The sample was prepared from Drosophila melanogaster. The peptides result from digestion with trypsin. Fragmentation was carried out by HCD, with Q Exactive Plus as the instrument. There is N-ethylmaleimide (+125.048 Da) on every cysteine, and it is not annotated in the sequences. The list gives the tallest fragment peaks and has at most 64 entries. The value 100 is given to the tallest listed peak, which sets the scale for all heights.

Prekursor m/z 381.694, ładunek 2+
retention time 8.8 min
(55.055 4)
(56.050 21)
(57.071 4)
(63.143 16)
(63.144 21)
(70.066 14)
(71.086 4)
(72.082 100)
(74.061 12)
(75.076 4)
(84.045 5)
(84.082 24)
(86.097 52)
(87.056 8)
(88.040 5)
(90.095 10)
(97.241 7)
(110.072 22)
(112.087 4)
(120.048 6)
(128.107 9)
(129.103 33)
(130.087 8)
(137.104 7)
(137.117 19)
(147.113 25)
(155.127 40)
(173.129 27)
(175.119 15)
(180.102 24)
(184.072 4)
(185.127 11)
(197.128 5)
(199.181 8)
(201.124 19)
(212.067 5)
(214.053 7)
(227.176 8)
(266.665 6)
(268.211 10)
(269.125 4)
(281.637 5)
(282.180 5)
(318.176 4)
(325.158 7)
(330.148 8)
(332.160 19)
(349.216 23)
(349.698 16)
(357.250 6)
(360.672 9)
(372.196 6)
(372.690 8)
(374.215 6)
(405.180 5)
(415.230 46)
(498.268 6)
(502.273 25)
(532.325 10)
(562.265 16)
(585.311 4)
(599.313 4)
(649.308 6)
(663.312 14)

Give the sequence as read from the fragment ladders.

The neutral mass of the precursor (m/z 381.694, 2+) is 761.373 Da.

y ladder (C-terminus first), start = water + proton (19.018):
y1 147.113: +128.095 = K
y3 318.176: +171.063 = possibly G + N (order not shown)
y4 415.230: +97.054 = P
y5 562.265: +147.035 = M(+15.99)
y6 663.312: +101.047 = T
Step from the final y ion to the whole peptide (MH+): 99.07 = V

These singly charged ions give only part of the sequence: VTM[Oxidation]P[171.063]K.

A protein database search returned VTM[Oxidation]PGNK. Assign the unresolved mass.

171.063 Da is GN, whose residues add up to 171.064.
The whole peptide comes to 761.374 Da, against 761.373 measured.

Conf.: confident
Ions assigned:
m/z 70.066: P immonium
m/z 72.082: V immonium
m/z 74.061: T immonium
m/z 84.082: K-NH3 immonium
m/z 87.056: N immonium
m/z 129.103: y1-H2O+
m/z 130.087: y1-NH3+
m/z 147.113: y1+
m/z 173.129: a2+
m/z 201.124: b2+
m/z 269.125: internal PGN
m/z 281.637: y5++
m/z 318.176: y3+
m/z 330.148: b3-H2O+
m/z 332.160: y6++
m/z 349.698: precursor-CH4SO++
m/z 372.690: precursor-H2O++
m/z 415.230: y4+
m/z 498.268: y5-CH4SO+
m/z 562.265: y5+
m/z 599.313: y6-CH4SO+
m/z 663.312: y6+